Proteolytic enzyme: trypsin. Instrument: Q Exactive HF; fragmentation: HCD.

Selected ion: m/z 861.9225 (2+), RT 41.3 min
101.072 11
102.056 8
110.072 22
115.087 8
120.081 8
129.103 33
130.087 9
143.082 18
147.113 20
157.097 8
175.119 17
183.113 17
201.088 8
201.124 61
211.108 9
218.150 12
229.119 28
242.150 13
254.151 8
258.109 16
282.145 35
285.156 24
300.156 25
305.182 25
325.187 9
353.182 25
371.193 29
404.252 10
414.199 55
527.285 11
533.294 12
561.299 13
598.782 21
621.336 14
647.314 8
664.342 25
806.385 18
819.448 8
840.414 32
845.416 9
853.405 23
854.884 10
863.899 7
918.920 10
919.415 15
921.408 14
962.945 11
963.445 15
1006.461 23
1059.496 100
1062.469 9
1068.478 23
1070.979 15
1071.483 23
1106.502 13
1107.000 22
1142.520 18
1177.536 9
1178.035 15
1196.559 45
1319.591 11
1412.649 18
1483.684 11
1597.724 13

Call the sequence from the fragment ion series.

The precursor at m/z 861.9225 with charge 2+ has a neutral mass of 1721.830 Da.

From the C-terminus, the y series, with water plus one proton (19.018) as its origin:
y1 147.113: +128.095 = K
y2 218.150: +71.037 = A
y3 305.182: +87.032 = S
y4 404.252: +99.070 = V
y5 533.294: +129.042 = E
y? 1059.496: +526.202 = a gap of unknown composition
y? 1196.559: +137.063 = H
From the last y ion to the whole peptide (MH+): 526.28 = a gap of unknown composition

Reading from the N-terminal end, the b series starts at a proton (1.007):
b? 157.097: +156.090 = tentatively R, or G + V, order unknown
b? 285.156: +128.059 = Q
b? 414.199: +129.043 = E
b? 527.285: +113.086 = L/I
b? 664.342: +137.057 = H
b? 1319.591: +655.249 = a gap of unknown composition

What the steps support is [156.090]QELH[526.202]EVSAK; they leave the rest open. Any L could be I.

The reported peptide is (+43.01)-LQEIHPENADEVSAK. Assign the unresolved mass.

(+43.01)-L weighs 156.090, for the gap of 156.090.
PENAD weighs 526.202, for the gap of 526.202.
The peptide's calculated mass is 1721.822 Da.

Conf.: fairly high, 90%
Peak annotations: 147.113 (y1 +K) | 218.150 (y2 +A) | 305.182 (y3 +S) | 404.252 (y4 +V) | 533.294 (y5 +E) | 1059.496 (y10) | 1196.559 (y11 +H) | 598.782 (y11^2) | 157.097 (b1 +(+43.01)-L) | 285.156 (b2 +Q) | 414.199 (b3 +E) | 527.285 (b4 +I) | 664.342 (b5 +H) | 1319.591 (b11) | 130.087 (y1-NH3) | 201.124 (y2-NH3) | 647.314 (b5-NH3) | 129.103 (a1) | 853.405 (precursor-NH3^2) | 211.108 (int EV-H2O) | 229.119 (int EV) | 258.109 (int QE) | 353.182 (int QEI-H2O) | 371.193 (int QEI) | 101.072 (immonium Q) | 102.056 (immonium E) | 110.072 (immonium H)